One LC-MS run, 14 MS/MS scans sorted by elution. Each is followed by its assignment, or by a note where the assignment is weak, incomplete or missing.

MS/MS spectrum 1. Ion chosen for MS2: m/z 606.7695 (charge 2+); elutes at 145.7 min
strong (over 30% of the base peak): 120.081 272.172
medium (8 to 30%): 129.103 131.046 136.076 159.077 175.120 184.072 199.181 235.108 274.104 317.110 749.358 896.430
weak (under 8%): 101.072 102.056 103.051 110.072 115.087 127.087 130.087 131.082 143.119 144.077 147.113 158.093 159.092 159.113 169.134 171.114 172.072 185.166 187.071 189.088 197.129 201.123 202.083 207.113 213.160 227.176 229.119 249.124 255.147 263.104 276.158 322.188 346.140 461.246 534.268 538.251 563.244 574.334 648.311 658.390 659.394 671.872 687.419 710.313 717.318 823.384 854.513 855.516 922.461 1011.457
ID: [+43.0058]-SADFTNFDPR
Confidence: near certain
Modified residues: carbamylation on the N-terminus | Chemical formula: C52H73N15O19 | Source protein: Carbonic anhydrase 2 (CA2, P00918) | Species: Homo sapiens | Order not fixed by the main ion series: F7-D8
Peak annotations: 103.051 [a1] | 120.081 [imm. F] | 131.046 [b1] | 158.093 [y1-NH3] | 159.077 [int(AD-CO)] | 175.120 [y1] | 184.072 [b2-H2O] | 187.071 [int(AD)] | 202.083 [b2] | 235.108 [int(DF-CO)] | 249.124 [int(FT)] | 255.147 [y2-NH3] | 263.104 [int(DF)] | 272.172 [y2] | 317.110 [b3] | 534.268 [y4] | 648.311 [y5] | 749.358 [y6] | 896.430 [y7] | 1011.457 [y8]

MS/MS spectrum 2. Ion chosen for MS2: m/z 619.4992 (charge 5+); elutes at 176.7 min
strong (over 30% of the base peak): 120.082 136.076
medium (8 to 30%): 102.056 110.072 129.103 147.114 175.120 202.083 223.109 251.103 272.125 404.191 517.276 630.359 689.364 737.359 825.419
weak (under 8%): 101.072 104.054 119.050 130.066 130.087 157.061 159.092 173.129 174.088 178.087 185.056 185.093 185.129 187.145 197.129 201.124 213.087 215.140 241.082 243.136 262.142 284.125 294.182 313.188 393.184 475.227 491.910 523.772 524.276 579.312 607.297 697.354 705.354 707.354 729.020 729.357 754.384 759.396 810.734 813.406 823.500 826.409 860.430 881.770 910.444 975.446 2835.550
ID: YSNSNVIMHETSQYHVQHLATFIMDK
Confidence: very likely
Modified residues: none | Chemical formula: C136H205N37O42S2 | Source protein: Epidermal growth factor receptor kinase substrate 8-like protein 2 (EPS8L2, Q9H6S3) | Species: Homo sapiens | Order not fixed by the main ion series: Y1-S2, S4-M8, H9-L19, T21-I23
Peak annotations: 101.072 [imm. Q] | 102.056 [imm. E] | 104.054 [imm. M] | 110.072 [imm. H] | 120.082 [imm. F] | 129.103 [y1-H2O] | 130.087 [y1-NH3] | 136.076 [imm. Y] | 147.114 [y1] | 174.088 [int(SN-CO)] | 185.129 [int(LA)] | 202.083 [int(SN)] | 223.109 [a2] | 251.103 [b2] | 262.142 [y2] | 393.184 [y3] | 729.020 [y18+++] | 729.357 [y18+++ isotope] | 737.359 [y6-NH3] | 754.384 [y6] | 825.419 [y7] | 910.444 [y23+++]

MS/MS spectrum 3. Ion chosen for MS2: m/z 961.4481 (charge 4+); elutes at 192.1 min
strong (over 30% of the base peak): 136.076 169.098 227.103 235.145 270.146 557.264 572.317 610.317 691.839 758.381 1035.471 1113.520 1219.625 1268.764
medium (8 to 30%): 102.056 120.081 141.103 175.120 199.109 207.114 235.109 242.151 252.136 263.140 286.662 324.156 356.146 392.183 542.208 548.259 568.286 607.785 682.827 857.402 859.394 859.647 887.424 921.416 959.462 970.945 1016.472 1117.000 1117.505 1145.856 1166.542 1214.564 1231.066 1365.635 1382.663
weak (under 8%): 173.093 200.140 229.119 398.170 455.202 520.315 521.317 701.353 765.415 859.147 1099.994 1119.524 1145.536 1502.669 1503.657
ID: YVEPPEMIGPMRPEQFSDEVEPATPEEGEPATQR
Confidence: toss-up
Could also be: YVQ[+0.9840]PPEMIGPMRPEQFSDEVEPATPEEGEPATQR - long shot
The fragments do not clearly separate these candidates.
Peak annotations for the leading candidate: 102.056 [imm. E] | 120.081 [imm. F] | 136.076 [imm. Y] | 141.103 [int(PA-CO)] | 169.098 [int(PA)] | 173.093 [int(AT)] | 175.120 [y1] | 199.109 [int(TP)] | 207.114 [int(FS-CO)] | 227.103 [int(EP)] | 229.119 [int(VE)] | 235.109 [int(FS)] | 235.145 [a2] | 252.136 [int(PAT-H2O)] | 263.140 [b2] | 270.146 [int(PAT)] | 286.662 [y5++] | 324.156 [int(EPP)] | 356.146 [int(PEE)] | 392.183 [b3] | 542.208 [int(PEEGE)] | 548.259 [y10-H2O++] | 557.264 [y10++] | 568.286 [b5-H2O] | 572.317 [y5] | 607.785 [y11++] | 682.827 [y13-H2O++] | 691.839 [y13++] | 701.353 [y6] | 758.381 [y7] | 887.424 [y8] | 959.462 [b8] | 1016.472 [b9] | 1099.994 [y20-H2O++] | 1113.520 [b10] | 1117.000 [b19++] | 1117.505 [b19++ isotope] | 1166.542 [b20++] | 1214.564 [y11] | 1231.066 [b21++] | 1365.635 [b24++] | 1382.663 [y13]

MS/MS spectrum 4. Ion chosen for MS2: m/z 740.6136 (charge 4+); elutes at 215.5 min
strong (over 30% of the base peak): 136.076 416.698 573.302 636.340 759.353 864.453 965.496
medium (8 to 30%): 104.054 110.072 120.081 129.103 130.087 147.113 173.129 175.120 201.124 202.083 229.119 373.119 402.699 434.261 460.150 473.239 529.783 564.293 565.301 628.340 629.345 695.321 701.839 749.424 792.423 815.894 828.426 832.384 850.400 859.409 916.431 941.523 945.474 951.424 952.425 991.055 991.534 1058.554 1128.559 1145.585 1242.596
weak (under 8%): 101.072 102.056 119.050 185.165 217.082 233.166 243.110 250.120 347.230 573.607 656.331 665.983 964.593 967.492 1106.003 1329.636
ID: RNFNYHILSPC[+57.0215]DLSNYTDLAMSTVK
Confidence: near certain
Modified residues: carbamidomethylation on C11 | Chemical formula: C129H199N35O41S2 | Source protein: Cleavage and polyadenylation specificity factor subunit 3 (CPSF3, Q9UKF6) | Species: Homo sapiens | Order not fixed by the main ion series: R1-Y5, P10-C11, T23-V24
Peak annotations: 104.054 [imm. M] | 110.072 [imm. H] | 120.081 [imm. F] | 129.103 [y1-H2O] | 130.087 [y1-NH3] | 136.076 [imm. Y] | 147.113 [y1] | 173.129 [int(LS-CO)] | 201.124 [int(LS)] | 202.083 [int(SN)] | 217.082 [int(TD)] | 229.119 [int(DL)] | 347.230 [y3] | 373.119 [int(PC[+57.0215]D)] | 416.698 [b6++] | 434.261 [y4] | 460.150 [int(SPC[+57.0215]D)] | 473.239 [b7++] | 529.783 [b8++] | 564.293 [b9-H2O++] | 565.301 [y5] | 573.302 [b9++] | 636.340 [y6] | 695.321 [b5] | 701.839 [b11++] | 749.424 [y7] | 759.353 [b12++] | 815.894 [b13++] | 832.384 [b6] | 850.400 [b14-H2O++] | 859.409 [b14++] | 864.453 [y8] | 916.431 [b15++] | 945.474 [b7] | 951.424 [y17++] | 965.496 [y9] | 1058.554 [b8] | 1106.003 [b18++] | 1128.559 [y10] | 1145.585 [b9] | 1242.596 [y11] | 1329.636 [y12]

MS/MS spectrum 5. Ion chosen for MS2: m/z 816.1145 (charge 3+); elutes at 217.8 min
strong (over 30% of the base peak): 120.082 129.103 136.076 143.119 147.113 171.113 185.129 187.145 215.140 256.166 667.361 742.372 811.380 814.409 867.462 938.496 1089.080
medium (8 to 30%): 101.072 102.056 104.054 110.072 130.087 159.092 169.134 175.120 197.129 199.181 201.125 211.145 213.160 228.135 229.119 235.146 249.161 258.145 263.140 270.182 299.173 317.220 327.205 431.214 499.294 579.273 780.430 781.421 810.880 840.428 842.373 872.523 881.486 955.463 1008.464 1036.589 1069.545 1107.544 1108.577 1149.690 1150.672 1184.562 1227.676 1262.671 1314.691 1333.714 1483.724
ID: GLVGAVARPTGGIIDMASSTFQGIK
Confidence: near certain
Modified residues: none | Chemical formula: C107H180N30O33S | Source protein: Intermembrane lipid transfer protein VPS13A (VPS13A, Q96RL7) | Species: Homo sapiens | Order not fixed by the main ion series: G1-L2, A5-G12, S19-Q22, G23-I24
Peak annotations: 101.072 [imm. Q] | 104.054 [imm. M] | 120.082 [imm. F] | 129.103 [y1-H2O] | 130.087 [y1-NH3] | 143.119 [a2] | 147.113 [y1] | 171.113 [b2] | 228.135 [int(VGA)] | 270.182 [b3] | 299.173 [int(QGI)] | 317.220 [y3] | 327.205 [b4] | 780.430 [y7] | 867.462 [y8] | 938.496 [y9] | 1036.589 [b12] | 1069.545 [y10] | 1089.080 [y22++] | 1149.690 [b13] | 1184.562 [y11]

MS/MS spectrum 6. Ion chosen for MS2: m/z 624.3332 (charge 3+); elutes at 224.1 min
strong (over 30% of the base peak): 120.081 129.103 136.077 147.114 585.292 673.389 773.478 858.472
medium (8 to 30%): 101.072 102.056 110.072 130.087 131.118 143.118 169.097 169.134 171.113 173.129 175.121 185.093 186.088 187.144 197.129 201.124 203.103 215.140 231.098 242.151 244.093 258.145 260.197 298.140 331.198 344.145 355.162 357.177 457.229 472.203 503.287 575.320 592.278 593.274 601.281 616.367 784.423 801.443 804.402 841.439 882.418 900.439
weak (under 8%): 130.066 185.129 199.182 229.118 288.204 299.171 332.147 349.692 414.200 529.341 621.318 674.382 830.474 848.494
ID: LQDDILDSLGQGINELK
Confidence: near certain
Modified residues: none | Chemical formula: C80H135N21O30 | Source protein: DENN domain-containing protein 2D (DENND2D, Q9H6A0) | Species: Homo sapiens | Order not fixed by the main ion series: L1-Q2, L6-S8, N14-E15
Peak annotations: 101.072 [imm. Q] | 102.056 [imm. E] | 129.103 [y1-H2O] | 130.087 [y1-NH3] | 147.114 [y1] | 242.151 [b2] | 258.145 [int(SLG)] | 260.197 [y2] | 299.171 [int(LGQ)] | 344.145 [int(DDI)] | 357.177 [b3] | 414.200 [int(GINE)] | 457.229 [int(DDIL)] | 472.203 [b4] | 503.287 [y4] | 585.292 [b5] | 616.367 [y5] | 673.389 [y6] | 784.423 [y7-NH3] | 801.443 [y7] | 841.439 [y8-NH3] | 858.472 [y8] | 882.418 [b8-H2O] | 900.439 [b8]

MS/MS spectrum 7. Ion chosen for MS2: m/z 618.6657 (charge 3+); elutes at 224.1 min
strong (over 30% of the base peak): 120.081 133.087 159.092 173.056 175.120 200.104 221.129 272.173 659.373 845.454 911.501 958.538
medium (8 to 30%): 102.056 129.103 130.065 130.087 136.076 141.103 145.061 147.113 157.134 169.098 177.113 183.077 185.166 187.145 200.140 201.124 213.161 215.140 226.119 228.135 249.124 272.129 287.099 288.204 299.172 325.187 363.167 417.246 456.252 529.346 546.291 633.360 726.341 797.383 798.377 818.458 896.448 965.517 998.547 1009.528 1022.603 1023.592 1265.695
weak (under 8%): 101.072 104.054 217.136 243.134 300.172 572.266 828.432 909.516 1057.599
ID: AQVTGDPGAVLWLEEIR
Confidence: near certain
Modified residues: none | Chemical formula: C83H132N22O26 | Source protein: Ras GTPase-activating-like protein IQGAP3 (IQGAP3, Q86VI3) | Species: Homo sapiens | Order not fixed by the main ion series: A1-Q2, T4-D6, P7-G8
Peak annotations: 101.072 [imm. Q] | 102.056 [imm. E] | 159.092 [imm. W] | 175.120 [y1] | 183.077 [b2-NH3] | 200.104 [b2] | 226.119 [int(PGA)] | 228.135 [int(GAV)] | 288.204 [y2] | 299.172 [b3] | 325.187 [int(PGAV)] | 417.246 [y3] | 546.291 [y4] | 572.266 [b6] | 659.373 [y5] | 726.341 [b8] | 797.383 [b9] | 828.432 [y6-NH3] | 845.454 [y6] | 896.448 [b10] | 958.538 [y7] | 1009.528 [b11] | 1057.599 [y8] | 1265.695 [y11-NH3]

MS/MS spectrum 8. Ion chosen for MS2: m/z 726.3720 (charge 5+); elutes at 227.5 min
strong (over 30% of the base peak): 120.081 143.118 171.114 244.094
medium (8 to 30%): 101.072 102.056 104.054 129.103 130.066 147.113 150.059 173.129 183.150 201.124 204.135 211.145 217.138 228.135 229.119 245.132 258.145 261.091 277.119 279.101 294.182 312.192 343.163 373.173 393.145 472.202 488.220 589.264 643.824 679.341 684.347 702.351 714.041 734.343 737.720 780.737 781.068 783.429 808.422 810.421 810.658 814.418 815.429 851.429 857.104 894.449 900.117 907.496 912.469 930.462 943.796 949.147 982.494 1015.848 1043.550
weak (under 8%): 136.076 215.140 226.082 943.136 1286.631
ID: GISDPLTVFEQTEAAAREEILANGGSLSHHHGVGK
Confidence: very likely
Modified residues: none | Chemical formula: C156H247N47O53 | Source protein: Alkyldihydroxyacetonephosphate synthase, peroxisomal (AGPS, O00116) | Species: Homo sapiens | Order not fixed by the main ion series: G1-I2, P5-L6, T7-V8, A15-L21, N23-V33
Peak annotations: 101.072 [imm. Q] | 102.056 [imm. E] | 120.081 [imm. F] | 129.103 [y1-H2O] | 143.118 [a2] | 147.113 [y1] | 171.114 [b2] | 173.129 [int(IS-CO)] | 183.150 [int(PL-CO)] | 201.124 [int(IS)] | 204.135 [y2] | 211.145 [int(PL)] | 215.140 [int(LT)] | 258.145 [b3] | 277.119 [int(FE)] | 294.182 [int(PLT-H2O)] | 312.192 [int(PLT)] | 343.163 [int(EAAA)] | 373.173 [b4] | 643.824 [y13++] | 679.341 [y14++] | 714.041 [y21+++] | 737.720 [y22+++] | 780.737 [y23+++] | 781.068 [y23+++ isotope] | 783.429 [b8] | 814.418 [y24+++] | 857.104 [y25+++] | 900.117 [y26+++] | 949.147 [y27+++] | 1015.848 [y29+++] | 1286.631 [y13]

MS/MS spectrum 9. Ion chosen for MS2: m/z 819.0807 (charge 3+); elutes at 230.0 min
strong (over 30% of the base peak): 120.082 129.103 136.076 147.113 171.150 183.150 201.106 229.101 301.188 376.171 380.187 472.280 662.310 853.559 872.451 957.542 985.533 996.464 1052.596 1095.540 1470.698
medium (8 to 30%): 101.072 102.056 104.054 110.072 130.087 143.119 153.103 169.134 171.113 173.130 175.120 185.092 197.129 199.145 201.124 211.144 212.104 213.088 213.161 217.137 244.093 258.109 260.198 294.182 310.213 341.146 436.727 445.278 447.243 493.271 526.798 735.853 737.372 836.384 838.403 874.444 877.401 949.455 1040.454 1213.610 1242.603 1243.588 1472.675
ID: RFPTC[+57.0215]PLIPMFVGSDTVNEFK
Confidence: near certain
Modified residues: carbamidomethylation on C5 | Chemical formula: C112H171N27O31S2 | Source protein: SEC14-like protein 1 (SEC14L1, Q92503) | Species: Homo sapiens | Order not fixed by the main ion series: R1-C5, P9-M10, G13-E19
Peak annotations: 102.056 [imm. E] | 104.054 [imm. M] | 120.082 [imm. F] | 129.103 [y1-H2O] | 130.087 [y1-NH3] | 147.113 [y1] | 294.182 [y2] | 376.171 [int(PMF)] | 380.187 [b6++] | 436.727 [b7++] | 493.271 [b8++] | 662.310 [b5] | 735.853 [y13++] | 872.451 [b7] | 957.542 [a8] | 985.533 [b8] | 996.464 [y9] | 1095.540 [y10] | 1242.603 [y11] | 1470.698 [y13]

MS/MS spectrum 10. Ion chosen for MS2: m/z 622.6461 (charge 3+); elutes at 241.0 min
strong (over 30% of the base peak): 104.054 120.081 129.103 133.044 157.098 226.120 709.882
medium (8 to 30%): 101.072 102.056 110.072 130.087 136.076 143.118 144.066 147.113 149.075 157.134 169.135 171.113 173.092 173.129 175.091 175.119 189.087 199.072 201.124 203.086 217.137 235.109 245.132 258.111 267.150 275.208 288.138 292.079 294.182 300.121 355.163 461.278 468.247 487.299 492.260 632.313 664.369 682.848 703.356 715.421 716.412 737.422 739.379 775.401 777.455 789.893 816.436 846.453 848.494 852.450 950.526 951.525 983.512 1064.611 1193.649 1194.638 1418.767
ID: [+43.0058]-LMC[+57.0215]PQEIVDYIADKK
Confidence: near certain
Modified residues: carbamylation on the N-terminus and carbamidomethylation on C3 | Chemical formula: C81H132N20O26S2 | Source protein: Acyl carrier protein, mitochondrial (NDUFAB1, O14561) | Species: Homo sapiens | Order not fixed by the main ion series: P4-Q5, Y10-I11, A12-D13
Peak annotations: 101.072 [imm. Q] | 102.056 [imm. E] | 104.054 [imm. M] | 129.103 [a1] | 130.087 [y1-NH3] | 133.044 [imm. C(cam)] | 136.076 [imm. Y] | 147.113 [y1] | 157.098 [b1] | 275.208 [y2] | 288.138 [b2] | 355.163 [int(PQE)] | 461.278 [y4] | 468.247 [int(PQEI)] | 709.882 [y12++] | 737.422 [y6] | 789.893 [y13++] | 852.450 [y7] | 951.525 [y8] | 1064.611 [y9] | 1193.649 [y10] | 1418.767 [y12]

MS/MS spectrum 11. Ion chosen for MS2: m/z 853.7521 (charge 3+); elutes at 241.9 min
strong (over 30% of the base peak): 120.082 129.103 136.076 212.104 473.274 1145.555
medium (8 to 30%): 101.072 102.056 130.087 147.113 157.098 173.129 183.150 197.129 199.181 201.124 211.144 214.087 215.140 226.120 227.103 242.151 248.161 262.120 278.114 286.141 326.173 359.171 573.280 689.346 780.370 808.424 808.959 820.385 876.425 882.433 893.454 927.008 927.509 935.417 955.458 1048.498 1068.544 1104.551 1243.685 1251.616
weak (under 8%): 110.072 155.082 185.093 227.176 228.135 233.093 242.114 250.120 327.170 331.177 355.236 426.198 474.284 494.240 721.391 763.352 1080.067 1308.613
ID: FNLNQYLPNFYPLDMSEPQTK
Confidence: near certain
Modified residues: none | Chemical formula: C118H171N27O35S | Source protein: Protocadherin Fat 1 (FAT1, Q14517) | Species: Homo sapiens | Order not fixed by the main ion series: F1-N2, L3-Y6, P8-N9, S16-E17, P18-Q19
Peak annotations: 101.072 [imm. Q] | 102.056 [imm. E] | 120.082 [imm. F] | 129.103 [y1-H2O] | 130.087 [y1-NH3] | 136.076 [imm. Y] | 147.113 [y1] | 183.150 [int(LP-CO)] | 211.144 [int(LP)] | 212.104 [int(PN)] | 226.120 [int(PQ)] | 227.103 [int(EP)] | 228.135 [y4-H2O++] | 248.161 [y2] | 262.120 [b2] | 326.173 [int(PLD)] | 359.171 [int(PNF)] | 473.274 [y4] | 573.280 [y10++] | 689.346 [y6] | 780.370 [b6] | 820.385 [y7] | 876.425 [b7-NH3] | 893.454 [b7] | 935.417 [y8] | 1048.498 [y9] | 1104.551 [b9] | 1145.555 [y10] | 1251.616 [b10] | 1308.613 [y11]

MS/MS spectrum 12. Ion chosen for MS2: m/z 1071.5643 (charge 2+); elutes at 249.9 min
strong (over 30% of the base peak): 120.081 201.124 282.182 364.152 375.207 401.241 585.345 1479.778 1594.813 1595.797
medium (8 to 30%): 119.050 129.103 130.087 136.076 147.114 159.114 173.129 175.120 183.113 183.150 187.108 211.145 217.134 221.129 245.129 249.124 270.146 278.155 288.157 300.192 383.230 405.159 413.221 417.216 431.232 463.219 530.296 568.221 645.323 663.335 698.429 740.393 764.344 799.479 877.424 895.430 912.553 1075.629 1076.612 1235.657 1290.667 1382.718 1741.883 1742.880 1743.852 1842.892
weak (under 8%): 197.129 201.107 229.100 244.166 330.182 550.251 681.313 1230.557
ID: ISVTFDPFC[+57.0215]YLTLPLPMK
Confidence: near certain
Modified residues: carbamidomethylation on C9 | Chemical formula: C102H156N20O26S2 | Source protein: Ubiquitin carboxyl-terminal hydrolase 15 (USP15, Q9Y4E8) | Species: Homo sapiens | Order not fixed by the main ion series: I1-S2, P14-L15
Peak annotations: 120.081 [imm. F] | 129.103 [y1-H2O] | 130.087 [y1-NH3] | 136.076 [imm. Y] | 147.114 [y1] | 159.114 [int(SV-CO)] | 173.129 [a2] | 183.113 [b2-H2O] | 183.150 [int(LP-CO)] | 187.108 [int(SV)] | 201.107 [int(PM-CO)] | 201.124 [b2] | 211.145 [int(LP)] | 217.134 [int(PF-CO)] | 221.129 [int(TF-CO)] | 229.100 [int(PM)] | 245.129 [int(PF)] | 249.124 [int(TF)] | 270.146 [int(SVT-H2O)] | 278.155 [y2] | 282.182 [b3-H2O] | 288.157 [int(SVT)] | 300.192 [b3] | 364.152 [int(TFD)] | 375.207 [y3] | 383.230 [b4-H2O] | 401.241 [b4] | 405.159 [int(PFC[+57.0215])] | 463.219 [int(VTFD)] | 530.296 [b5-H2O] | 568.221 [int(PFC[+57.0215]Y)] | 585.345 [y5] | 645.323 [b6-H2O] | 663.335 [b6] | 681.313 [int(PFC[+57.0215]YL)] | 698.429 [y6] | 740.393 [y12++] | 799.479 [y7] | 912.553 [y8] | 1075.629 [y9] | 1230.557 [b10] | 1235.657 [y10] | 1382.718 [y11] | 1479.778 [y12] | 1594.813 [y13] | 1741.883 [y14] | 1742.880 [y14 isotope]

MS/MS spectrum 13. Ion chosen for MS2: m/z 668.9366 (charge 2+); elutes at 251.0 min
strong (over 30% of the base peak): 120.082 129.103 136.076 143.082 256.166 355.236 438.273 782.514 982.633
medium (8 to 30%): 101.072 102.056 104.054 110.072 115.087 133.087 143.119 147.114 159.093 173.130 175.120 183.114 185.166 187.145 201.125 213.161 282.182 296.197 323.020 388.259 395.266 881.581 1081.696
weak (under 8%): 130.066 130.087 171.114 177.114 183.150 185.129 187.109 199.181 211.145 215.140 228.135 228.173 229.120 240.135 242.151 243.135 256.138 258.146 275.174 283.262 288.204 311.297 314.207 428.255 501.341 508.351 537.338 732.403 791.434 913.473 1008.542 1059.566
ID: [+43.0058]-VLVTVPLALLQK
Confidence: near certain
Modified residues: carbamylation on the N-terminus | Chemical formula: C63H113N15O16 | Source protein: Lysine-specific histone demethylase 2 (KDM1B, Q8NB78) | Species: Homo sapiens | Order not fixed by the main ion series: P6-A8
Peak annotations: 101.072 [imm. Q] | 115.087 [a1] | 129.103 [y1-H2O] | 130.087 [y1-NH3] | 143.082 [b1] | 147.114 [y1] | 173.130 [int(VT-CO)] | 183.114 [int(VT-H2O)] | 183.150 [int(PL-CO)] | 185.129 [int(LA)] | 185.166 [int(LV-CO)] | 201.125 [int(VT)] | 211.145 [int(PL)] | 213.161 [int(LV)] | 228.173 [a2] | 242.151 [int(LQ)] | 256.166 [b2] | 258.146 [y2-NH3] | 275.174 [y2] | 282.182 [int(PLA)] | 296.197 [int(LVT-H2O)] | 314.207 [int(LVT)] | 355.236 [b3] | 388.259 [y3] | 395.266 [int(PLAL)] | 438.273 [b4-H2O] | 501.341 [y4] | 508.351 [int(PLALL)] | 537.338 [b5-H2O] | 782.514 [y7] | 881.581 [y8] | 982.633 [y9] | 1081.696 [y10]

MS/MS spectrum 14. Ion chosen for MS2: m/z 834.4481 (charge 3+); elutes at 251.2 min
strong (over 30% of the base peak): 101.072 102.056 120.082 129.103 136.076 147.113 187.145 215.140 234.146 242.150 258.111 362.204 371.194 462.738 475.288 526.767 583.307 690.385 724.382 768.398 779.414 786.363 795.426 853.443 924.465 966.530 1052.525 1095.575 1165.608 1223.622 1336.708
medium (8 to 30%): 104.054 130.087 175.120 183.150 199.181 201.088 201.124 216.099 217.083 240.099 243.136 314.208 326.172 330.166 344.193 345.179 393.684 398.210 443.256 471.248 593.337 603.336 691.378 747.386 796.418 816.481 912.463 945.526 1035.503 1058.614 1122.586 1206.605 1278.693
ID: [+43.0058]-PLPKNMAEQIIQEIYSQIQSK
Confidence: near certain
Modified residues: carbamylation on the N-terminus | Chemical formula: C110H181N29O35S | Source protein: Transketolase (TKT, P29401) | Species: Homo sapiens | Order not fixed by the main ion series: P1-N5, S16-Q17
Peak annotations: 101.072 [imm. Q] | 102.056 [imm. E] | 104.054 [imm. M] | 129.103 [y1-H2O] | 130.087 [y1-NH3] | 136.076 [imm. Y] | 147.113 [y1] | 201.088 [int(AE)] | 215.140 [int(EI-CO)] | 216.099 [int(SQ)] | 234.146 [y2] | 240.099 [int(EQ-H2O)] | 242.150 [int(QI)] | 243.136 [int(EI)] | 258.111 [int(EQ)] | 344.193 [y3-H2O] | 345.179 [y3-NH3] | 362.204 [y3] | 371.194 [int(EQI)] | 398.210 [b7++] | 462.738 [b8++] | 475.288 [y4] | 526.767 [b9++] | 583.307 [b10++] | 593.337 [b5] | 690.385 [y6] | 724.382 [b6] | 768.398 [b13++] | 795.426 [b7] | 853.443 [y7] | 924.465 [b8] | 966.530 [y8] | 1035.503 [b9-NH3] | 1052.525 [b9] | 1095.575 [y9] | 1165.608 [b10] | 1206.605 [y10-NH3] | 1223.622 [y10] | 1278.693 [b11] | 1336.708 [y11]

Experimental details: The sample under study is from Homo sapiens. Conditions of this sample: material: cell line; strain: IGROV1. The proteins had been digested by trypsin. Acquired with HCD fragmentation.